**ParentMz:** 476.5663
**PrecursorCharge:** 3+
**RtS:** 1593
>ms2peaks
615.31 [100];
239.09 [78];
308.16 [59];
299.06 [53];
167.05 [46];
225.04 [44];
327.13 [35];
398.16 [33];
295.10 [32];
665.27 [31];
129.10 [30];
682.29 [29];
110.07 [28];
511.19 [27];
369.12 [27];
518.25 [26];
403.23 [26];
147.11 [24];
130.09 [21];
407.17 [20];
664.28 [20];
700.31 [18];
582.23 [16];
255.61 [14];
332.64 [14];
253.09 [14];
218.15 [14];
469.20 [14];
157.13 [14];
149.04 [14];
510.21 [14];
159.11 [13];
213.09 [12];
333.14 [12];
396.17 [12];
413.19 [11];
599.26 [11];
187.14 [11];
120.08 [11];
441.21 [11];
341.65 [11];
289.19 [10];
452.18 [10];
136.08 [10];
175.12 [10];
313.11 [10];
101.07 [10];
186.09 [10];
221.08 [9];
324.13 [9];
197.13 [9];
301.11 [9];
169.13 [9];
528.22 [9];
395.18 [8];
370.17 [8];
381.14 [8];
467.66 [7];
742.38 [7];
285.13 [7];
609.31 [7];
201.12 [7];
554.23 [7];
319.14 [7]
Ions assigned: 147.11 [y1]; 218.15 [y2]; 289.19 [y3]; 403.23 [y4]; 518.25 [y5]; 615.31 [y6]; 308.16 [y6++]; 413.19 [b3]; 528.22 [b4]; 599.26 [b5]; 700.31 [b6]; 129.10 [y1-H2O]; 130.09 [y1-NH3]; 201.12 [y2-NH3]; 395.18 [b3-H2O]; 396.17 [b3-NH3]; 510.21 [b4-H2O]; 511.19 [b4-NH3]; 255.61 [b4-H2O++]; 582.23 [b5-NH3]; 682.29 [b6-H2O]; 341.65 [b6-H2O++]; 101.07 [a1]; 186.09 [internal-NA]; 213.09 [internal-PD]; 253.09 [internal-HD]; 285.13 [internal-FH]; 301.11 [internal-DNA]; 324.13 [internal-HDA]; 327.13 [internal-PDN]; 398.16 [internal-PDNA]; 469.20 [internal-PDNAA]; 110.07 [H immonium]; 120.08 [F immonium]
First choice: QFHDATLPDNAAK
Confidence in the match: firm
Next best: none in contention
Modified residues: none | Elemental formula: C62H94N18O21 | Precursor error: -4.9 ppm | Share of listed intensity explained: 55% | Cleavages seen: 10 of 12 | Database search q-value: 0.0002 | Source protein: Phosphomethylpyrimidine synthase (thiC, A0A0K2G9W3) | Residues: 567-579 | Organism: Nitrospira moscoviensis | Measured neutral mass: 1426.677 Da | Order not shown by the fragments: Q1-H3

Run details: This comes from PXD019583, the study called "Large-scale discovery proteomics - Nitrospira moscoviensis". Source species: Nitrospira moscoviensis. Sample details: run type: fraction series; strain: M-1; genome: NZ_CP011801.1; material: cells; medium: NOB mineral salts medium with nitrite; setting: membrane bioreactor, steady state; extract: soluble protein fraction, high pH reversed-phase fractionated; fraction: high pH fraction 2. The digesting enzyme was trypsin. The measurements were made on Q Exactive.